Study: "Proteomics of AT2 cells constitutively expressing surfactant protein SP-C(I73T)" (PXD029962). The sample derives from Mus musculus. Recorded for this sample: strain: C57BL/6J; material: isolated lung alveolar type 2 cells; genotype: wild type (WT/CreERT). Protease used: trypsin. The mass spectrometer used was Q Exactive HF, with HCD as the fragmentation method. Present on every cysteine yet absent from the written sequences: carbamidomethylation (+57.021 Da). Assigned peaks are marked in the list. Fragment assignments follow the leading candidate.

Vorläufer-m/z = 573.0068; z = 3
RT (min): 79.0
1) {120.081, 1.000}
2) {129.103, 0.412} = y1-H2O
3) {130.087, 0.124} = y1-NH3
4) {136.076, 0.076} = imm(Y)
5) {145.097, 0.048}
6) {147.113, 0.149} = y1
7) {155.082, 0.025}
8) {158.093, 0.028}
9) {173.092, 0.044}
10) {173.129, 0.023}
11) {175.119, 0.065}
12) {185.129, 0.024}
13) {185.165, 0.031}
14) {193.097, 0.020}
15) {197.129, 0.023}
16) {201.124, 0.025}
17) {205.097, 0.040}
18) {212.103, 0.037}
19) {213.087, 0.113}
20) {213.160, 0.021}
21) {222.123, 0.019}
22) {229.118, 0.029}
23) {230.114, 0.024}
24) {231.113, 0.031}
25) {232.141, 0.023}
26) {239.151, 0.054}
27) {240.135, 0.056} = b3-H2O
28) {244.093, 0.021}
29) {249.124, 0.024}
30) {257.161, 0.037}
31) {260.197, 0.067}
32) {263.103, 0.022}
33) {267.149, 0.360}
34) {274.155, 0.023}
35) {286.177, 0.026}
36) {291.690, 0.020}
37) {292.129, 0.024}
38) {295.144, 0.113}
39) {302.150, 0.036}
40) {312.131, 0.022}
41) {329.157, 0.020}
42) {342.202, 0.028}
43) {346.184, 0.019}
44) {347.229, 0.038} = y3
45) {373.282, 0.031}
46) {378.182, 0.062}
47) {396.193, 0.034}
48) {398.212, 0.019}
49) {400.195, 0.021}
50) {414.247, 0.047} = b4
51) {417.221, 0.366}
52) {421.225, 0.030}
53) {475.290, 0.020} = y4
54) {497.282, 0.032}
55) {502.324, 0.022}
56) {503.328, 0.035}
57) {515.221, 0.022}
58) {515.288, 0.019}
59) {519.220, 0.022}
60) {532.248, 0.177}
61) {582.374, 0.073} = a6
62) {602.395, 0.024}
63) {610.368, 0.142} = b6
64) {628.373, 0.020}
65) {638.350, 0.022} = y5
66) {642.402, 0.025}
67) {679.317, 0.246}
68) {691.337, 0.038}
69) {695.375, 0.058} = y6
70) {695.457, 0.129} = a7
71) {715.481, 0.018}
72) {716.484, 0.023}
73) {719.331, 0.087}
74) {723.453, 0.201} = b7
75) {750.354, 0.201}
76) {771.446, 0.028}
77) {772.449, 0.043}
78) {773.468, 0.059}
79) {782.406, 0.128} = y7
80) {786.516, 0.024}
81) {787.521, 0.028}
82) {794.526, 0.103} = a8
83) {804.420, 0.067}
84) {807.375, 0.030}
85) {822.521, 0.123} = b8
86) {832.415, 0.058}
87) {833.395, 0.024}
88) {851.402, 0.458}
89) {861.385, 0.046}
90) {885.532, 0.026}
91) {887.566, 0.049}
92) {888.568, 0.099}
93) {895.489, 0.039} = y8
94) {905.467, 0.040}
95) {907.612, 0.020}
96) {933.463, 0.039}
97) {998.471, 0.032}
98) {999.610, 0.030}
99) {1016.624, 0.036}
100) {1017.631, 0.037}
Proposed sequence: LGSRPVIVLSGYQTVK
ID confidence: very high
Other possibilities: n/a
Intensity explained: 26% | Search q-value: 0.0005 | Protein: Cytochrome P450 2F2 (Cyp2f2, P33267) | Protein positions: 70-85 | Precursor neutral mass: 1715.999 Da